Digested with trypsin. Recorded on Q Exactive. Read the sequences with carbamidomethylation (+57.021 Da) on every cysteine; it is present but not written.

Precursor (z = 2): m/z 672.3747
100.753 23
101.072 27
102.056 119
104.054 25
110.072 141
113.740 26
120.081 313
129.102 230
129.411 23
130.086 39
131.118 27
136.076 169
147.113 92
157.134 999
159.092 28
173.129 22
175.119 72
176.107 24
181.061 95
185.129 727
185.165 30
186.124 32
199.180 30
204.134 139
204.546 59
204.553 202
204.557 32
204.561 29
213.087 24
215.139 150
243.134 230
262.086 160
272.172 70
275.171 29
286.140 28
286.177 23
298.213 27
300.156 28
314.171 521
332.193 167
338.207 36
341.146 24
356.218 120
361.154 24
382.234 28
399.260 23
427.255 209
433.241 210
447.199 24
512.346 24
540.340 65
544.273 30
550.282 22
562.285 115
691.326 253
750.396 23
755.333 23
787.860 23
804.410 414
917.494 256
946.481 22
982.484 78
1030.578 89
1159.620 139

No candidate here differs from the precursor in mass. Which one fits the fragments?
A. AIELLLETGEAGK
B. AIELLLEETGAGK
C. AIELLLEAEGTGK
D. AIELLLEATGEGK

B; AIELLLEETGAGK. Matching b and y ions: 13 for A, 15 for B, 12 for C and 12 for D.

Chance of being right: 0.99
Annotation:
y1 +K	147.11
y2 +G	204.13
y3 +A	275.17
y4 +G	332.19
y5 +T	433.24
y6 +E	562.29
y7 +E	691.33
y8 +L	804.41
y9 +L	917.49
y10 +L	1030.58
y11 +E	1159.62
b2 +AI	185.13
b3 +E	314.17
b4 +L	427.26
b5 +L	540.34
y1-H2O	129.10
y1-NH3	130.09
y2-H2O	186.12
y6-H2O	544.27
a2	157.13
a3	286.18
a4	399.26
a5	512.35
internal IE-CO	215.14
internal IE	243.13
internal IEL-H2O	338.21
internal IEL	356.22
Imm-E	102.06